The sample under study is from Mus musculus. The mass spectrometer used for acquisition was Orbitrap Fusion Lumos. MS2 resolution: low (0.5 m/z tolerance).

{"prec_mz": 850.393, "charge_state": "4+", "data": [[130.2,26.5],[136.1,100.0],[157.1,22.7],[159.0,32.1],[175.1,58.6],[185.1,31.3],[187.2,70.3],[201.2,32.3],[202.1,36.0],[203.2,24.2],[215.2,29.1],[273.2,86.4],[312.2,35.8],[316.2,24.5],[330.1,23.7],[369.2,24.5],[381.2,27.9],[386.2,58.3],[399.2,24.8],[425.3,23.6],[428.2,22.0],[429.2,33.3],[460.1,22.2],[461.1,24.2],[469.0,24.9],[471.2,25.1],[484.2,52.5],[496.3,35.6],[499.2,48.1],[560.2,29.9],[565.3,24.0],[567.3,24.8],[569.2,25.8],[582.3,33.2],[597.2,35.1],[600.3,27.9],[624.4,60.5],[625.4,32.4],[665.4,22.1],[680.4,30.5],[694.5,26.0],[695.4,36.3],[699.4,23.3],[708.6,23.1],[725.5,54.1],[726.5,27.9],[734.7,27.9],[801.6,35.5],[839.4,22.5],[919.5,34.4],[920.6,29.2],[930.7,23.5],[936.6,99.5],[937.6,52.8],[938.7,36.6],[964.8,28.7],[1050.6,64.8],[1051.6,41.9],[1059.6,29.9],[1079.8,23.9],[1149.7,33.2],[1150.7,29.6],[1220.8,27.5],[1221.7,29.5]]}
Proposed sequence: SNS[+79.9663]DITISDIDTEDVLDQHAVNPNTGAALHR, 0.80; else S[+79.9663]NSDITISDIDTEDVLDQHAVNPNTGAALHR, 0.05; else SNSDITIS[+79.9663]DIDTEDVLDQHAVNPNTGAALHR, 0.05
Protein: Signal-induced proliferation-associated 1-like protein 2 (Sipa1l2, Q80TE4); Precursor neutral mass: 3397.543 Da
Peak annotations for the first candidate: 175.1 y1 | 312.2 y2 | 425.3 y3 | 496.3 y4 | 567.3 y5 | 624.4 y6 | 725.5 y7 | 839.4 y8 | 936.6 y9 | 469.0 y9++ | 1050.6 y10 | 1149.7 y11 | 1220.8 y12 | 964.8 y18++ | 1079.8 y20++ | 202.1 b2 | 369.2 b3 | 484.2 b4 | 597.2 b5 | 386.2 b4-H3PO4 | 499.2 b5-H3PO4 | 600.3 b6-H3PO4 | 569.2 a5 | 185.1 b2-NH3 or b3++ | 625.4 y6 13C | 726.5 y7 13C | 937.6 y9 13C | 1051.6 y10 13C | 1150.7 y11 13C